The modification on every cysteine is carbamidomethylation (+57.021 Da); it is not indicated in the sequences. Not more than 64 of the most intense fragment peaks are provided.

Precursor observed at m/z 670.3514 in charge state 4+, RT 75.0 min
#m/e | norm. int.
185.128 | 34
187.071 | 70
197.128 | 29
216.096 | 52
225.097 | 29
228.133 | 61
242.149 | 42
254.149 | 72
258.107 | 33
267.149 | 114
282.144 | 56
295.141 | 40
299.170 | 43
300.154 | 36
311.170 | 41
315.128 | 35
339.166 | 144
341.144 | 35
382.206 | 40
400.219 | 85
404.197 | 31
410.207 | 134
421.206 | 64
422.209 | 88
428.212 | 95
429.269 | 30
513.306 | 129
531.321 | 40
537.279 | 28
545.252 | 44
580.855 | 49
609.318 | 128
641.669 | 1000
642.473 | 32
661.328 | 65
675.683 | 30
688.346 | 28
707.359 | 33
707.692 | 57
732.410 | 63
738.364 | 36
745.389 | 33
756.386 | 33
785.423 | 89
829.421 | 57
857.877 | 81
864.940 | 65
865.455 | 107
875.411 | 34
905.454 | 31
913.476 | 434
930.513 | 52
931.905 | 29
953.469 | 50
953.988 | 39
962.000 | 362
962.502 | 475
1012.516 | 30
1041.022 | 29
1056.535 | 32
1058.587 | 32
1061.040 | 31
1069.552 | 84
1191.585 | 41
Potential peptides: {"EGIGAIGGTPPAFNRPAPGADFAPNKR": 0.90}
Mods: none; Elemental formula: C119H184N36O35; Theoretical neutral mass: 2677.3725 Da; Precursor mass error: +1.5 ppm; Cleavage: one end was not made by the enzyme; Residues the ladder does not order: E1-G2, G4-A5, F13-D21, F22-R27
Matched peaks: 185.13 (internal AI), 187.07 (b2), 216.10 (internal GGT), 228.13 (internal GIG), 242.15 (internal IGA), 282.14 (b3-H2O), 299.17 (internal GIGA), 300.15 (b3), 339.17 (b4-H2O), 341.14 (internal PGAD), 400.22 (a5), 410.21 (b5-H2O), 428.21 (b5), 609.32 (y17+++), 641.67 (y18+++), 732.41 (y6), 738.36 (b9-H2O), 756.39 (b9), 829.42 (y15++), 864.94 (y16++), 913.48 (y17++), 962.00 (y18++), 962.50 (y18++ M+1), 1012.52 (y19++), 1041.02 (y20++), 1061.04 (y21-NH3++), 1069.55 (y21++)

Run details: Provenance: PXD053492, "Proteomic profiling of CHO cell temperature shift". Species of origin: Cricetulus griseus. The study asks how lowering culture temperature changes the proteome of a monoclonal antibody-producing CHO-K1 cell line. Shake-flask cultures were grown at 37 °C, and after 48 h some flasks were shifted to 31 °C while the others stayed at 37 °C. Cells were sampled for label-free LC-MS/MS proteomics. Recorded for this sample: strain: CHO-K1 (monoclonal antibody producing); material: cells; medium: SFM-II; treatment: 37 °C (no shift). Digestion of the proteins employed trypsin. These are HCD spectra acquired on Orbitrap Eclipse.